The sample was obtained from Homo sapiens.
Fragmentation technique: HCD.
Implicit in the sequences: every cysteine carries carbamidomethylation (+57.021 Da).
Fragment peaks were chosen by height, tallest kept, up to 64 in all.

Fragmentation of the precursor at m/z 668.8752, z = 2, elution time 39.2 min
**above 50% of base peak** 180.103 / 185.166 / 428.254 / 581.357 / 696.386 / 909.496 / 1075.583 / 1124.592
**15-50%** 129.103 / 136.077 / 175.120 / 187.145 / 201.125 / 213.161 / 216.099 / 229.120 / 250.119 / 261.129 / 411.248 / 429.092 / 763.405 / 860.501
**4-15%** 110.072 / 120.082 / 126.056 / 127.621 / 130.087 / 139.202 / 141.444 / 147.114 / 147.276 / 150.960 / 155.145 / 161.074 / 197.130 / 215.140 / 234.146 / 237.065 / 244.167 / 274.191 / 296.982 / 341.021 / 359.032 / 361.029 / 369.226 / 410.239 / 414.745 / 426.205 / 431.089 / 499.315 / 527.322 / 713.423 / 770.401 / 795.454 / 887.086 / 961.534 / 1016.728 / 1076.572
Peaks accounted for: 175.12 [y1 +R] | 274.19 [y2 +V] | 411.25 [y3 +H] | 581.36 [y5 +GL] | 696.39 [y6 +D] | 795.45 [y7 +V] | 909.50 [y8 +N] | 1124.59 [y10 +SQ] | 213.16 [b2 +LV] | 428.25 [b4 +SQ] | 410.24 [b4-H2O] | 185.17 [a2] | 216.10 [internal SQ] | 110.07 [immonium H]
Suggested sequence: LVSQNVDGLHVR 99%
Molecular formula: C57H97N19O18
Theoretical neutral mass: 1335.7259 Da
Intensity explained: 46%
Backbone bonds with an ion: 8 of 11
Species: Homo sapiens
Precursor neutral mass: 1335.736 Da